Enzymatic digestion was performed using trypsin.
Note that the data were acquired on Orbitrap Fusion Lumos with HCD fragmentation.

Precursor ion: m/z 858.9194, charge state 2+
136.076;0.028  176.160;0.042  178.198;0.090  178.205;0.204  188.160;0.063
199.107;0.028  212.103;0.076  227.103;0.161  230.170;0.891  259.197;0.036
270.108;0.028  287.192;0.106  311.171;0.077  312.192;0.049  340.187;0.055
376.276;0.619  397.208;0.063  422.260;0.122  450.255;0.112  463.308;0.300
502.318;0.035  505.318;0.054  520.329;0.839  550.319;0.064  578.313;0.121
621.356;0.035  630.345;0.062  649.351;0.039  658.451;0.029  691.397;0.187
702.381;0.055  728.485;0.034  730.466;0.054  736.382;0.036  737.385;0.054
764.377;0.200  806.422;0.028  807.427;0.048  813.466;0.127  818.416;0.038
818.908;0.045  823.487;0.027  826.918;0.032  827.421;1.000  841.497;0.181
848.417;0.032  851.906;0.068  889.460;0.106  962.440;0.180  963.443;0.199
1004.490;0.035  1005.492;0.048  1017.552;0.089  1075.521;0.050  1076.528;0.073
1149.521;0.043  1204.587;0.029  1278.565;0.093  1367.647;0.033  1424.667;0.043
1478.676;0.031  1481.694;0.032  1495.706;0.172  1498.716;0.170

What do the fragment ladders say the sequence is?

The uncharged mass of the precursor at m/z 858.9194 (2+) is 1715.824 Da.

The y series is read from the C-terminus and starts from water plus a proton (19.018):
y1 376.276: +357.258 = K(+229.16)
y2 505.318: +129.042 = E
y3 691.397: +186.079 = W
y4 806.422: +115.025 = D
Taking the last y ion from MH+ leaves 910.41 = residues left unassigned

b series read N-terminus first; origin at a proton (1.007):
b1 287.192: +286.185 = G with the terminal +229.16
b2 450.255: +163.063 = Y
b3 578.313: +128.058 = Q
b4 649.351: +71.038 = A
b5 764.377: +115.026 = D

Given the precursor mass, the b ion at 764.377 and the y ion at 806.422 break bonds that are 147.04 apart: M(+15.99)

matched_peptide = [+229.1629]-GYQADM[+15.9949]DWEK[+229.1629]; calculated_mass = 1715.823 Da.

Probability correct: 0.99
Labelled peaks:
* 136.076 = immonium Y
* 230.170 = whole tag
* 259.197 = a1
* 287.192 = b1
* 376.276 = y1
* 422.260 = a2
* 450.255 = b2
* 505.318 = y2
* 550.319 = a3
* 578.313 = b3
* 621.356 = a4
* 649.351 = b4
* 691.397 = y3
* 736.382 = a5
* 764.377 = b5
* 806.422 = y4
* 826.918 = prec-CH4SO++
* 889.460 = y5-CH4SO
* 962.440 = b7-CH4SO
* 963.443 = b7-CH4SO iso1
* 1004.490 = y6-CH4SO
* 1075.521 = y7-CH4SO